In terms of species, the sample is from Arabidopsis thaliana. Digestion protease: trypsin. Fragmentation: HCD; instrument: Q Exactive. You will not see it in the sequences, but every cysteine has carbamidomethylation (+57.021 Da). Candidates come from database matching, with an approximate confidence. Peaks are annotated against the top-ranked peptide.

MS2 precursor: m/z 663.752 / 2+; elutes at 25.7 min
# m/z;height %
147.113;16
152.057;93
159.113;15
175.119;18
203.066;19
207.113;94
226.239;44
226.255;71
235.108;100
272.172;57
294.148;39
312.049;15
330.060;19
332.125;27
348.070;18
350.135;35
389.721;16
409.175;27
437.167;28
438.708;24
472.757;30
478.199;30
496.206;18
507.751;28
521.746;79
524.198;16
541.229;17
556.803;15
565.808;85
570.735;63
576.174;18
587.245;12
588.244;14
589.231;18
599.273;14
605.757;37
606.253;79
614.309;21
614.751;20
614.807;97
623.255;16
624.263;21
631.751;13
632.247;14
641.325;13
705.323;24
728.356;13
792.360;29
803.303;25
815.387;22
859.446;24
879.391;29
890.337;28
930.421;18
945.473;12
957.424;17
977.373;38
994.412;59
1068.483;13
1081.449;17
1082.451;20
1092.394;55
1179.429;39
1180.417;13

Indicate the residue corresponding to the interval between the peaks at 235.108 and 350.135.
Spacing 115.027 -> aspartate (D), residue mass 115.027.

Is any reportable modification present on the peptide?
Yes, namely phosphorylation on S8 and oxidation on M10.

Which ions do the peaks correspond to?
- y1 +K, 147.113
- y2 +M[+15.9949], 294.148
- y3 +D, 409.175
- y4 +S[+79.9663], 576.174
- y6 +VQ, 803.303
- y7 +S, 890.337
- y8 +S, 977.373
- y9 +D, 1092.394
- y10 +S, 1179.429
- b2 +FS, 235.108
- b3 +D, 350.135
- b4 +S, 437.167
- b5 +S, 524.198
- y4-H3PO4, 478.199
- y5-H3PO4, 606.253
- y6-H3PO4, 705.323
- y7-H3PO4, 792.360
- y8-H3PO4, 879.391
- y9-H3PO4, 994.412
- y10-H3PO4, 1081.449
- y10-H3PO4²⁺, 541.229
- b3-H2O, 332.125
- a2, 207.113
- a5, 496.206
- prec-CH4SO²⁺, 631.751
- internal-SD, 203.066
- prec-CH4SO²⁺+i, 632.247
- y10-H3PO4+i, 1082.451

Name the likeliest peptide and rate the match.
FSDSSVQS[+79.9663]DM[+15.9949]K (confidence 0.99)

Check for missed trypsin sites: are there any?
None were missed.

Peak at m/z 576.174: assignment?
The m/z 576.174 peak is y4, meaning the last 4 residues (SDMK), charge 1+.

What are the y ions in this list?
y1, y2, y3, y4, y6, y7, y8, y9 and y10.

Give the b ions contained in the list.
b2, b3, b4 and b5.